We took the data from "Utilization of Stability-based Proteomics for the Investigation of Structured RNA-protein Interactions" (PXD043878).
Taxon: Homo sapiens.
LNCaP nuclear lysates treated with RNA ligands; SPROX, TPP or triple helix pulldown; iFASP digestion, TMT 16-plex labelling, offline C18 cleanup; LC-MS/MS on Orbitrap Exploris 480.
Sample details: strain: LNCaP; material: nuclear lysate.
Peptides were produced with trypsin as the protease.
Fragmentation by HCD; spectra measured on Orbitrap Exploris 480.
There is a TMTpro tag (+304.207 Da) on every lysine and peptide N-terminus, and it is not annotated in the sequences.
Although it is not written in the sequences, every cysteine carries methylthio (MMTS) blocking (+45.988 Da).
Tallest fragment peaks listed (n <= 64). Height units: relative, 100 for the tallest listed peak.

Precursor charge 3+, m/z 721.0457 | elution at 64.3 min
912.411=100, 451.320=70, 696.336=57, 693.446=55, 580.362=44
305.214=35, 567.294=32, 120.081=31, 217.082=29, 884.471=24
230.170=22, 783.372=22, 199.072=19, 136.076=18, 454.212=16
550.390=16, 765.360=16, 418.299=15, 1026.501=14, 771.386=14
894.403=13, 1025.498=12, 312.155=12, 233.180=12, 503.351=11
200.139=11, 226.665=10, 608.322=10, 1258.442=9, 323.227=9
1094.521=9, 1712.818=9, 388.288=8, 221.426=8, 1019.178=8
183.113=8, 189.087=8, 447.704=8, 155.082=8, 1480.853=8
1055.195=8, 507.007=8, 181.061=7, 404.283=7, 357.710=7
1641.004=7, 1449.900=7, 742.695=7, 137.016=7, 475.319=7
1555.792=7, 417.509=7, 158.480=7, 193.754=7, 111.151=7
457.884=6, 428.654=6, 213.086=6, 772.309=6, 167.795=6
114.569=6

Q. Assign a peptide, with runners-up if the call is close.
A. CLESEISENILEK
Assignment confidence: 99%

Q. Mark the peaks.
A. 912.41 = b5 | 451.32 = y1 | 696.34 = b3 | 693.45 = y3 | 580.36 = y2 | 305.21 = intact tag | 567.29 = b2 | 217.08 = internal-ES | 783.37 = b4 | 199.07 = internal-ES-H2O | 454.21 = b1 | 765.36 = b4-H2O | 1026.50 = b6 13C | 894.40 = b5-H2O | 1025.50 = b6 | 1094.52 = b7-H2O | 189.09 = internal-ES-CO

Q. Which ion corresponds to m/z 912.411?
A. Ion b5 is the peak at m/z 912.411: the first 5 residues (CLESE), charge 1+.

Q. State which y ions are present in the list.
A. y1, y2 and y3.

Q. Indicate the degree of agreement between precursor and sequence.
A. The calculated value is m/z 721.0507, and the resulting error is -7.0 ppm.

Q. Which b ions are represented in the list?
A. b1, b2, b3, b4, b5 and b6.